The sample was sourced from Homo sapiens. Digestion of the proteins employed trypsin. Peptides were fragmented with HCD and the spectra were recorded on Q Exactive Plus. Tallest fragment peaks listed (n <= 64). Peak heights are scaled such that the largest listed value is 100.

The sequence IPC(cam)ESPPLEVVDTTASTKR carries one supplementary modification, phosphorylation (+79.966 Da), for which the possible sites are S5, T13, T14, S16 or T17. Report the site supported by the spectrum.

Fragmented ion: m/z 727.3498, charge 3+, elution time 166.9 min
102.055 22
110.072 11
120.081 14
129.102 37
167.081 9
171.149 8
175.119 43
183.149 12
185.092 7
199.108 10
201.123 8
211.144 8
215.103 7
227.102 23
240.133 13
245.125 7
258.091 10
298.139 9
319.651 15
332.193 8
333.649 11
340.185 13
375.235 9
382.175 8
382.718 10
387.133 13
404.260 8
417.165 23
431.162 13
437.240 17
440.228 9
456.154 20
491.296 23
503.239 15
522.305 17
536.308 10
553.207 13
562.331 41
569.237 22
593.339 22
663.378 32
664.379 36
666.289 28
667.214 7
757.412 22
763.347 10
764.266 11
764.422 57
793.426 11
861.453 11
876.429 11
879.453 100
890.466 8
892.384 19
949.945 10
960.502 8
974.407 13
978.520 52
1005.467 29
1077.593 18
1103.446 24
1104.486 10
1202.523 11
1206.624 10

There is a fit between y7 at 764.422, y8 at 879.453 and y9 at 978.520 and S5, and none between y7 at 764.422, y8 at 879.453 and y9 at 978.520 and T13. The assignment to S5 agrees with y7 at 764.422, y8 at 879.453 and y9 at 978.520, while the assignment to T14 does not. Putting the modification on S5 matches y7 at 764.422, y8 at 879.453 and y9 at 978.520; putting it on S16 does not. The modification is placed on S5, which gives IPC(cam)ES(ph)PPLEVVDTTASTKR.

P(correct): 95%
Peak assignments: 879.453 y8; 764.422 y7; 978.520 y9; 175.119 y1; 562.331 y5; 663.378 y6; 1005.467 b9-H3PO4; 666.289 b6-H3PO4; 1103.446 b9; 491.296 y4; 757.412 y14++; 569.237 b5-H3PO4; 102.055 immonium E; 1077.593 y10; 437.240 PPLE internal; 340.185 PLE internal; 387.133 PC(cam)E internal; 974.407 b8; 183.149 a2; 861.453 y8-H2O; 876.429 b8-H3PO4; 764.266 b6; 1202.523 b10; 536.308 PPLEV internal; 382.718 y7++; 1206.624 y11; 763.347 b7-H3PO4; 258.091 PC(cam) internal; 440.228 y8++; 332.193 y6++; 404.260 y3; 960.502 y9-H2O; 211.144 b2; 667.214 b5; 215.103 VD internal